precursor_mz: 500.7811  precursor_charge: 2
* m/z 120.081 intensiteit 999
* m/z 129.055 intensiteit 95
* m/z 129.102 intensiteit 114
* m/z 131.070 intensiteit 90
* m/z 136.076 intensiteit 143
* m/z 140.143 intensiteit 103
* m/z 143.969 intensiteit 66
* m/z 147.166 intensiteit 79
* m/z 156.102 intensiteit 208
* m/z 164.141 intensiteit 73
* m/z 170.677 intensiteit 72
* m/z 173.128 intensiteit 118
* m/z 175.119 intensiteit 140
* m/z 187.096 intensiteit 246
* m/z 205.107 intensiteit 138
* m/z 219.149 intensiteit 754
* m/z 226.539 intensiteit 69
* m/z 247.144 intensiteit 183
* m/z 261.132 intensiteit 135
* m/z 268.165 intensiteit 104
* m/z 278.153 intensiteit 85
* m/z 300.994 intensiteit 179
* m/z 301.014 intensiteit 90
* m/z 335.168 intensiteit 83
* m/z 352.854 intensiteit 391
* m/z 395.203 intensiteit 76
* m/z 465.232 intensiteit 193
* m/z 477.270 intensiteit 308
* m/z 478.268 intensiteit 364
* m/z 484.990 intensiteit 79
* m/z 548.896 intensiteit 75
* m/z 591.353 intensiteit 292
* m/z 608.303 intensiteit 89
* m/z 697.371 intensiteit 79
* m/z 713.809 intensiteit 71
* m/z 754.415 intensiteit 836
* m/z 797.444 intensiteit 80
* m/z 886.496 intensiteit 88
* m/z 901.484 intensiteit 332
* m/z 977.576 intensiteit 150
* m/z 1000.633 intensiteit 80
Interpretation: VFYLK(lac)MK (prob. 90%)
Modifications: lactylation on K5 | Theoretical neutral mass: 999.5463 Da | Precursor error: +1.3 ppm | Matched intensity: 55% | Backbone bonds with an ion: 5 of 6 | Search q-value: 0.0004 | Observed mass: 999.548 Da | Residues whose order the peaks leave open: M6-K7
Matched peaks: imm. F 120.081; y1-H2O 129.102; imm. Y 136.076; a2 219.149; b2 247.144; y2 278.153; int. YLK(lac) 477.270; y3 478.268; y4 591.353; y5 754.415; y6 901.484

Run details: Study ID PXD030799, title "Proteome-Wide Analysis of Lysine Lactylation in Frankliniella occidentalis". The sample under study is from Frankliniella sp. BIOUG14947-G11. The sample: material: whole insect; extract: anti-lactyllysine immunoaffinity enrichment. Digestion: trypsin. Instrument used: Q Exactive HF. Fragmentation used: HCD.